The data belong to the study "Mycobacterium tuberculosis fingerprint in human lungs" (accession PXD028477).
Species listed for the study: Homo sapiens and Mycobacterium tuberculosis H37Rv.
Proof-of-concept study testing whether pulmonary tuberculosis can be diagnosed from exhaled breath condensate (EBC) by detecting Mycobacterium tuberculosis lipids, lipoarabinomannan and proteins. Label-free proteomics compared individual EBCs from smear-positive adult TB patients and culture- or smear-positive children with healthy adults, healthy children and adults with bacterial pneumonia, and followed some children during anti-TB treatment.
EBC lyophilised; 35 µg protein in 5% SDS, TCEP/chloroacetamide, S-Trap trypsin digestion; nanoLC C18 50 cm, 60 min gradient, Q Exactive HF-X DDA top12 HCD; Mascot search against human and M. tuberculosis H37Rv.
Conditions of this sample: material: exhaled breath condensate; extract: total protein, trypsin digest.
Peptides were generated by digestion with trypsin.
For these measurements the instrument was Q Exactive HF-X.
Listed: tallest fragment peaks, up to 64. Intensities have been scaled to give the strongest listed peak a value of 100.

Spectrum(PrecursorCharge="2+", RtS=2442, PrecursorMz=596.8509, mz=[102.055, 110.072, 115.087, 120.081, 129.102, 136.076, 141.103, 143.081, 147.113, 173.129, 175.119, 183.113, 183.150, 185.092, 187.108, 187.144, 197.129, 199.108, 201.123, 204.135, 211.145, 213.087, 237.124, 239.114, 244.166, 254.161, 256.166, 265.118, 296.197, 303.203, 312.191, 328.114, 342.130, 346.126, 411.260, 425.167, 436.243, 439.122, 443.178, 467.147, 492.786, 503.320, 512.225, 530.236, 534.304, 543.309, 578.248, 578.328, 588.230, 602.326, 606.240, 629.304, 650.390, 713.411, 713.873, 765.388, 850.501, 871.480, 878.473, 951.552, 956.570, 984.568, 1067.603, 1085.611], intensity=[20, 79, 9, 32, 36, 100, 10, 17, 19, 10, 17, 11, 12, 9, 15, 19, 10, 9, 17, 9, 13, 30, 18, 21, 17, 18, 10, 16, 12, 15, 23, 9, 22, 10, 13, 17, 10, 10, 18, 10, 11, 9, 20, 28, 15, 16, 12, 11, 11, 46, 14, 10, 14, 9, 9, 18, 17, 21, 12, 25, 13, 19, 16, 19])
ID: AAVTSLFAK(cm)VK (prob. 0.40); or something else (prob. 0.60)
Observed mass: 1191.687 Da
Ions assigned: 147.113 -> y1, 503.320 -> y4, 650.390 -> y5, 850.501 -> y7, 951.552 -> y8, 143.081 -> b2, 543.309 -> b6, 129.102 -> y1-H2O, 115.087 -> a2, 120.081 -> imm F